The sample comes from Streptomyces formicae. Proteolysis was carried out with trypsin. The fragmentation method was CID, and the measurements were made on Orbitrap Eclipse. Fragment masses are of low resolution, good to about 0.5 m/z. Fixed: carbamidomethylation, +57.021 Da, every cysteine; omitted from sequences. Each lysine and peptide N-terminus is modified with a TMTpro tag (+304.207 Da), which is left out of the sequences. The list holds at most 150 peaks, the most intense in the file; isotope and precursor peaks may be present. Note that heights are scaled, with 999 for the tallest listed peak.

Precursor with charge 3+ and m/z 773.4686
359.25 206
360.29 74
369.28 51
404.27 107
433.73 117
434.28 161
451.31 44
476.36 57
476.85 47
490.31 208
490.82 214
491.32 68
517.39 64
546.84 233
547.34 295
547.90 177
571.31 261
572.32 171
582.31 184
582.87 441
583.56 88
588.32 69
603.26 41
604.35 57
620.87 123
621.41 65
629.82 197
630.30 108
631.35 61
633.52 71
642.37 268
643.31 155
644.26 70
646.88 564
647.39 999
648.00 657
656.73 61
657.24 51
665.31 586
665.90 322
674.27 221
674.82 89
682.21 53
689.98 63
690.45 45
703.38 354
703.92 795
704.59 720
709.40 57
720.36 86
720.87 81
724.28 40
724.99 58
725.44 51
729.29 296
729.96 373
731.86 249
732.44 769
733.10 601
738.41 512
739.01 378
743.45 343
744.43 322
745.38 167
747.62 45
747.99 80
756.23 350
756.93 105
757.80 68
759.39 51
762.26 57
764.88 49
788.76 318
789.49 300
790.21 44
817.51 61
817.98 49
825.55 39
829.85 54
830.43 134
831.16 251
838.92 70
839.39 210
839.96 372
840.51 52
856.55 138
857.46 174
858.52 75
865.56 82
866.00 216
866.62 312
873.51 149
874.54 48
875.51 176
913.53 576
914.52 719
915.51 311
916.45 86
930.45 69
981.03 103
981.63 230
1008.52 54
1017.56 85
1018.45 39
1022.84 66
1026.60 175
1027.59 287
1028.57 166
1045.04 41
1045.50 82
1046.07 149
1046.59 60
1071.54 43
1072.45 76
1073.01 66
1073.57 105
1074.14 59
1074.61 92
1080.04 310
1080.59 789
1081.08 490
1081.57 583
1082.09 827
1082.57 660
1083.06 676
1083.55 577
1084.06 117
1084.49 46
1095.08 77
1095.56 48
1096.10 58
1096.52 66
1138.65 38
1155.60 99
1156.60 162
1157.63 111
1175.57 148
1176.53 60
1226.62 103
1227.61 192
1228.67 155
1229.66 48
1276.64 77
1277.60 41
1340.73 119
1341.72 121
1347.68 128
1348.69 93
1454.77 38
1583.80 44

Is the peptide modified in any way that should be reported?
No, nothing to report.

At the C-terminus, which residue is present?
Arginine (R)

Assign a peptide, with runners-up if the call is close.
* KEILAEIGLTAPDIAR, 0.99

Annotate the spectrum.
| m/z | ion |
|---|---|
| 359.25 | y3 |
| 433.73 | b2^2+ |
| 490.31 | b3^2+ |
| 546.84 | b4^2+ |
| 571.31 | y5 |
| 582.31 | b5^2+ |
| 642.37 | y6 |
| 646.88 | b6^2+ |
| 703.38 | b7^2+ |
| 725.44 | y7-H2O |
| 732.44 | b8^2+ |
| 743.45 | y7 |
| 788.76 | b9^2+ |
| 839.39 | b10^2+ or y8-NH3 |
| 856.55 | y8 |
| 865.56 | b11-H2O^2+ |
| 866.62 | b2 |
| 913.53 | y9 |
| 981.03 | b13^2+ |
| 1026.60 | y10 |
| 1155.60 | y11 |
| 1226.62 | y12 |

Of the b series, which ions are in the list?
b2, b3, b4, b5, b6, b7, b8, b9 and b13.